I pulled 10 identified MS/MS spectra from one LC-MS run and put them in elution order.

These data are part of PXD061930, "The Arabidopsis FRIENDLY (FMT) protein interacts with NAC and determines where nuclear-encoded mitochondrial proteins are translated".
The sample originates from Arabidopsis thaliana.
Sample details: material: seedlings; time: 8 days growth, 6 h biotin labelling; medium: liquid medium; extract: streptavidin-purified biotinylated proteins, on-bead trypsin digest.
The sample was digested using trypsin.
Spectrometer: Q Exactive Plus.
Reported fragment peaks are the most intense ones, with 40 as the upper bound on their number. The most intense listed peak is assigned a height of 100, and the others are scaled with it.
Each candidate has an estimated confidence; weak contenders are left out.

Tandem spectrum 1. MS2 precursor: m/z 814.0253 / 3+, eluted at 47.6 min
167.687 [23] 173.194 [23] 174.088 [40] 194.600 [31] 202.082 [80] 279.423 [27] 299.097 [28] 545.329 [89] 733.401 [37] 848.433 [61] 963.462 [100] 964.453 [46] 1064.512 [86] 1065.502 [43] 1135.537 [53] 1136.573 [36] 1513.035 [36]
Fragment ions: 174.09 a2; 202.08 b2; 299.10 b3-18; 545.33 y5; 733.40 y7; 848.43 y8; 963.46 y9; 1064.51 y10; 1135.54 y11
Interpretation: NSDGDEKSNTQEATDDSTPSTLK
Chance of being right: 90%
Not ruled out: none
Error: +0.8 ppm | Explained intensity: 68% | Bond coverage: 7 of 22

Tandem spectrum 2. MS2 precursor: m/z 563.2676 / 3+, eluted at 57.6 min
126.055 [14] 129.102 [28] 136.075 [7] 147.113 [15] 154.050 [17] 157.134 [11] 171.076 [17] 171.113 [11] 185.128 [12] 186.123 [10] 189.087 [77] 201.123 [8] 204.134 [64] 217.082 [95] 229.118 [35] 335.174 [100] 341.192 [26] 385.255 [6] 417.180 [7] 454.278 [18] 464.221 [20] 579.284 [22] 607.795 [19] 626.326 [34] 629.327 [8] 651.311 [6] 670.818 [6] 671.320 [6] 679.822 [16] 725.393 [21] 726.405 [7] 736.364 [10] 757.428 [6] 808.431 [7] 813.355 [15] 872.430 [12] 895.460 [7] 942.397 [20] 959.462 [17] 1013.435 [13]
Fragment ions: 129.10 y1-18; 147.11 y1; 171.11 int IG; 186.12 y2-18; 189.09 a2; 201.12 int DI-28; 204.13 y2; 217.08 b2; 229.12 int DI; 341.19 y3; 454.28 y4; 579.28 y11^2; 607.80 y12^2; 626.33 y6; 651.31 y13^2; 670.82 y14-18^2; 671.32 y14-18^2 iso1; 679.82 y14^2; 725.39 y7; 736.36 y15^2; 808.43 y8-64; 872.43 y8; 895.46 y9-64; 959.46 y9
Interpretation: SEIGSGPTSM[Oxidation]VGDIHGK
Chance of being right: 99%
Not ruled out: none
Error: -4.3 ppm | Explained intensity: 67% | Bond coverage: 13 of 16

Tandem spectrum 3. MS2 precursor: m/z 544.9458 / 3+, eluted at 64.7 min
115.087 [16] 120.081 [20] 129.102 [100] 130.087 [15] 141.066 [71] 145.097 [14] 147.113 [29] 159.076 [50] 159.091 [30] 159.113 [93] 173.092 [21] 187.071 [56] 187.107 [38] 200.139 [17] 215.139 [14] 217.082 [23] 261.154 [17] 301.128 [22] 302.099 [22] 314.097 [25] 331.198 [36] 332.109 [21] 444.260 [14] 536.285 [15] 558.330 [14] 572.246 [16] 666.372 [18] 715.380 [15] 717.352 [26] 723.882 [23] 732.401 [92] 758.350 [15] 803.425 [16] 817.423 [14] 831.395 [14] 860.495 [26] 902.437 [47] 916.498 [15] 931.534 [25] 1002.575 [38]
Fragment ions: 120.08 imm(F); 129.10 y1-18; 130.09 y1-17; 147.11 y1; 159.08 a2; 187.07 b2; 261.15 y2; 302.10 b3; 314.10 int DSE-18; 332.11 int DSE; 536.29 y4; 558.33 y10^2; 666.37 y12^2; 715.38 y6-17; 723.88 y13^2; 732.40 y6; 860.50 y7; 931.53 y8; 1002.58 y9
Interpretation: ADDSEIAAKPVQFNK
Chance of being right: 99%
Not ruled out: none
Error: +0.0 ppm | Explained intensity: 52% | Bond coverage: 10 of 14

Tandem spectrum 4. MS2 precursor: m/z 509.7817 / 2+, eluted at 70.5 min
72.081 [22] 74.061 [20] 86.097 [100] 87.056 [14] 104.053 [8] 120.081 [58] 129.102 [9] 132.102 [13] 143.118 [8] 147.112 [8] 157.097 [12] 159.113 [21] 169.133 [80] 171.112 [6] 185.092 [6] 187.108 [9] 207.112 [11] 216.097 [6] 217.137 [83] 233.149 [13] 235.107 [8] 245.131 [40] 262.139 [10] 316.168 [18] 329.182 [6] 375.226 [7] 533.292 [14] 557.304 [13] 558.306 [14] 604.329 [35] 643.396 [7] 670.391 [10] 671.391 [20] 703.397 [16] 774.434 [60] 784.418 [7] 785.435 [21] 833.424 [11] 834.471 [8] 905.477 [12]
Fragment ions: 72.08 imm(V); 74.06 imm(T); 86.10 imm(L/I); 104.05 imm(M); 129.10 y1-18; 143.12 int AV-28; 147.11 y1; 171.11 int AV; 217.14 a2; 245.13 b2; 262.14 y2; 316.17 b3; 329.18 int VAGT; 375.23 y3; 533.29 y5; 604.33 y6; 703.40 y7; 774.43 y8; 905.48 y9
Interpretation: LMAVAGTLDK
Chance of being right: 99%
Not ruled out: none
Error: -3.9 ppm | Explained intensity: 57% | Bond coverage: 8 of 9

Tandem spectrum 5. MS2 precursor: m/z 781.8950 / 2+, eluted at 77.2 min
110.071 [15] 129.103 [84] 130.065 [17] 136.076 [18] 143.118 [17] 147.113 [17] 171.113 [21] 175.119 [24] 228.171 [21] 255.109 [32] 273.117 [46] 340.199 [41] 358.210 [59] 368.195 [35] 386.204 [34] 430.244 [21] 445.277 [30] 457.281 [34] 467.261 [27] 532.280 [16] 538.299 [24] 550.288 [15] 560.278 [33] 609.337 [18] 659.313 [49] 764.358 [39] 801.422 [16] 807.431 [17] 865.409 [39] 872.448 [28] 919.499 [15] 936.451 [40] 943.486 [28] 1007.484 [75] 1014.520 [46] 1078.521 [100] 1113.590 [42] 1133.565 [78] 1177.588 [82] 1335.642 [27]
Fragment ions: 129.10 y1-18; 143.12 int GI-28; 147.11 y1; 171.11 int GI; 255.11 b4-18; 273.12 b4; 358.21 a5; 368.20 b5-18; 386.20 b5; 445.28 y4; 467.26 b6-18; 538.30 b7-18; 609.34 b8-18; 764.36 y7; 865.41 y8; 872.45 y9-64; 936.45 y9; 943.49 y10-64; 1007.48 y10; 1014.52 y11-64; 1078.52 y11; 1113.59 y12-64; 1177.59 y12
Interpretation: GGTGIVAAATGM[Oxidation]DGQIK
Chance of being right: 99%
Not ruled out: none
Error: -1.0 ppm | Explained intensity: 68% | Bond coverage: 9 of 16

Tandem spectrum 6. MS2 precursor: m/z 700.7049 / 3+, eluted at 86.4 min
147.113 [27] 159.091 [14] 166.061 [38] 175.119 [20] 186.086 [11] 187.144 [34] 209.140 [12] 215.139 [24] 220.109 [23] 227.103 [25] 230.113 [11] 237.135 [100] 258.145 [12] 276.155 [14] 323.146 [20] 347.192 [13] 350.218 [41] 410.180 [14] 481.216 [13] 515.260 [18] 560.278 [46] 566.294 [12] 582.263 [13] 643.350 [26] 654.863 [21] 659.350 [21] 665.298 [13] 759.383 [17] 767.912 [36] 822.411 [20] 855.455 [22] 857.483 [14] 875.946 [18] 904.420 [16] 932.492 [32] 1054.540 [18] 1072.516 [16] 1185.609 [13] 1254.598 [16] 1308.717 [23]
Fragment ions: 147.11 y1; 209.14 a2; 227.10 int EP; 237.14 b2; 258.15 y2-18; 276.16 y2; 350.22 b3; 566.29 b5; 654.86 y11^2; 767.91 y13^2; 855.46 y7; 875.95 y15^2; 932.49 y16^2; 1308.72 y11
Interpretation: VHISEPEPEVKHESLLEK
Chance of being right: 90%
Not ruled out: none
Error: +1.4 ppm | Explained intensity: 44% | Bond coverage: 7 of 17

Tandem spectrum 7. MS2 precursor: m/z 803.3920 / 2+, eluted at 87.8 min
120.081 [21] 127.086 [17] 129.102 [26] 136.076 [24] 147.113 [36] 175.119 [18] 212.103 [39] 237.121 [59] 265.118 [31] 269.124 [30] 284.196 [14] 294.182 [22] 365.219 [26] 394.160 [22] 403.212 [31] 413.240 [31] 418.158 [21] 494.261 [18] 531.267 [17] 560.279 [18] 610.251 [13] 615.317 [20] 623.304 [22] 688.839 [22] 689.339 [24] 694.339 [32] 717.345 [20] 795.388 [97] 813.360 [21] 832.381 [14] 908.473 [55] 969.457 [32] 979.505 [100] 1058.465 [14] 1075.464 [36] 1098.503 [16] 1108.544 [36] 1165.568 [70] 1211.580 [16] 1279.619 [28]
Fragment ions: 120.08 imm(F); 129.10 y1-18; 147.11 y1; 212.10 b3-18; 269.12 int GPN; 294.18 y2; 365.22 y3; 494.26 y4; 610.25 b7-17; 623.30 y5; 688.84 y13^2; 689.34 y13^2 iso1; 694.34 y6; 717.35 y14^2; 795.39 y7; 908.47 y8; 979.51 y9; 1108.54 y10; 1165.57 y11; 1279.62 y12
Interpretation: ATGPNGEALTAEEAFK
Chance of being right: 99%
Not ruled out: none
Error: +0.8 ppm | Explained intensity: 61% | Bond coverage: 14 of 15

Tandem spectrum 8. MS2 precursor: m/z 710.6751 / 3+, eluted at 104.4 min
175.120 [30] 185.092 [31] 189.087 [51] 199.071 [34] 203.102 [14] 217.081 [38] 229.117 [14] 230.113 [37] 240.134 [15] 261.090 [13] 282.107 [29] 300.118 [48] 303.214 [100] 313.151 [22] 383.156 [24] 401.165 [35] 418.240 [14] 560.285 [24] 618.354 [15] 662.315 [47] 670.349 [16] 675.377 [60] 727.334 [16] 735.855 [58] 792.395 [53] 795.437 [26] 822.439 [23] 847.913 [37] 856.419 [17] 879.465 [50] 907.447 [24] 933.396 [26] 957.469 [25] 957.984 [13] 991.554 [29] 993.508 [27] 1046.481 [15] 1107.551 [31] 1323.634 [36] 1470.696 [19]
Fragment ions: 175.12 y1; 185.09 int TT-18; 189.09 a2; 199.07 b2-18; 203.10 int TT; 217.08 b2; 229.12 int ID; 230.11 int TQ; 300.12 b3-18; 303.21 y2; 401.17 b4-18; 418.24 y3; 618.35 y5; 662.32 y12^2; 675.38 y6; 727.33 y13-17^2; 735.86 y13^2; 792.40 y14^2; 822.44 y7; 847.91 y15-17^2; 856.42 y15^2; 879.47 y8; 957.47 y17^2; 993.51 y9; 1107.55 y10; 1323.63 y12; 1470.70 y13
Interpretation: DTTTQLFSENNGFGSIDKR
Chance of being right: 99%
Not ruled out: none
Error: +0.4 ppm | Explained intensity: 78% | Bond coverage: 14 of 18

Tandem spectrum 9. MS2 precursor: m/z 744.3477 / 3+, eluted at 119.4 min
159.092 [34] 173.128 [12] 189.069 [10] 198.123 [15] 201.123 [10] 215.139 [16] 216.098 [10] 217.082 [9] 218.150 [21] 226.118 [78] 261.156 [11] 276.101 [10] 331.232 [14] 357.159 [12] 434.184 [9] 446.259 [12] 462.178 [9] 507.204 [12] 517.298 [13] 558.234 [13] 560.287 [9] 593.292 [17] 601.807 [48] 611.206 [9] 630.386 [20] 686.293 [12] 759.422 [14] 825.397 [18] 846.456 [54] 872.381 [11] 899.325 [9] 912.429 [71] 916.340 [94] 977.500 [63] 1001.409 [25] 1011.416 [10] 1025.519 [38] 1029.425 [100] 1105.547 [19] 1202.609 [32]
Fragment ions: 198.12 int PQ-28; 201.12 y2-17; 217.08 int SE; 218.15 y2; 226.12 int PQ; 331.23 y3; 357.16 int PQM; 446.26 y4; 517.30 y5; 558.23 b5; 593.29 y11-17^2; 601.81 y11^2; 630.39 y6; 686.29 b6; 759.42 y7; 846.46 y8; 899.33 b8-17; 916.34 b8; 977.50 y9; 1011.42 b9-18; 1029.43 b9; 1105.55 y10; 1202.61 y11
Interpretation: GTFHDQDDIPQMSELADIAK
Chance of being right: 99%
Not ruled out: none
Error: +0.0 ppm | Explained intensity: 68% | Bond coverage: 13 of 19

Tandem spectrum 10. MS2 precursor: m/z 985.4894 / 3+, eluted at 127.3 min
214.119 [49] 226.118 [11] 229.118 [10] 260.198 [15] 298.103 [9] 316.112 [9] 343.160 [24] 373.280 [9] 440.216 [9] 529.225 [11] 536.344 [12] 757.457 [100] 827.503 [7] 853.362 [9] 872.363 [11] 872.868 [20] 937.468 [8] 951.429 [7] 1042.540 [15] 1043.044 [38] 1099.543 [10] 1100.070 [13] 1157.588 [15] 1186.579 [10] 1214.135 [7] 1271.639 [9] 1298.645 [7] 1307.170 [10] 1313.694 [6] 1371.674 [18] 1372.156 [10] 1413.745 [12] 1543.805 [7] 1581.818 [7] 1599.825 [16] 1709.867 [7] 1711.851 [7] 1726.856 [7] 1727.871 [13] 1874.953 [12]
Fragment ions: 214.12 b2; 260.20 y2; 298.10 int EAD-18; 316.11 int EAD; 343.16 b3; 373.28 y3; 440.22 int YYI; 529.23 b5; 536.34 y4; 827.50 y6; 853.36 b8-18; 937.47 y15^2; 1042.54 y17^2; 1413.75 y11; 1581.82 y13-17; 1709.87 y14-17; 1726.86 y14; 1727.87 y14 iso1
Interpretation: NVEADIDNPLFQNATQQNDKYYILK
Chance of being right: 90%
Not ruled out: none
Error: +0.2 ppm | Explained intensity: 39% | Bond coverage: 11 of 24